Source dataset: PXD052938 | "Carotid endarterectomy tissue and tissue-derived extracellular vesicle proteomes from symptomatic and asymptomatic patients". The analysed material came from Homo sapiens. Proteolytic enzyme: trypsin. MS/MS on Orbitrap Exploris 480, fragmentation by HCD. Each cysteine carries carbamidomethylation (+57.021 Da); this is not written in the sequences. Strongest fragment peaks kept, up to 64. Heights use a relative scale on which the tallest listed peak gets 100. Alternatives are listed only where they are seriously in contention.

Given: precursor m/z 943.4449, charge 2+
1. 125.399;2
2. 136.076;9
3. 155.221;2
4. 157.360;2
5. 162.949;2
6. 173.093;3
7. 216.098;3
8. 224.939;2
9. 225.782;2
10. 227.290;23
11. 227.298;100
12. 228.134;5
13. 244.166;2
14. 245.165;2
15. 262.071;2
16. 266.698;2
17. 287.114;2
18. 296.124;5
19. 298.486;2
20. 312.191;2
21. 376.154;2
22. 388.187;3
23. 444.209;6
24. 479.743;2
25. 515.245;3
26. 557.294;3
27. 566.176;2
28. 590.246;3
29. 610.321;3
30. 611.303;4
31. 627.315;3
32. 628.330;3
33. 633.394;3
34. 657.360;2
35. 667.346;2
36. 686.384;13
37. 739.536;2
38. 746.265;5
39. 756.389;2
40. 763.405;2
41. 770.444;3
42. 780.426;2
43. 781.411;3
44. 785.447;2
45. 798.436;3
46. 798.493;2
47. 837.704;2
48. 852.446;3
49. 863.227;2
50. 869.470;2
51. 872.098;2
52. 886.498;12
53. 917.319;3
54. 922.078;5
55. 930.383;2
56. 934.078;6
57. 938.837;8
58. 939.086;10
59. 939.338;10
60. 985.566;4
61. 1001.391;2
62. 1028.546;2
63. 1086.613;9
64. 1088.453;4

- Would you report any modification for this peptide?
  Yes. To be listed: oxidation on M14.

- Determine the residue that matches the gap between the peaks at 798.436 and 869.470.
  The observed gap, 71.034, agrees with the residue mass of alanine (A), 71.037.

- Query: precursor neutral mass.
  Using (m/z − 1.00728) × 2, the mass is 1884.875 Da.

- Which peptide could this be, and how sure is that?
  * LNTDIAGLASAIDM(+15.99)STNY (prob. 99%)

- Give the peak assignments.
  immonium Y	136.076
b2	228.134
y2	296.124
b4	444.209
b5	557.294
b6-18	610.321
b6-17	611.303
b6	628.330
b7-18	667.346
y6	746.265
a8	770.444
b8-18	780.426
b8-17	781.411
b8	798.436
b9-17	852.446
b9	869.470
y8	930.383
y10	1088.453

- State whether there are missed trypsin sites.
  No, none.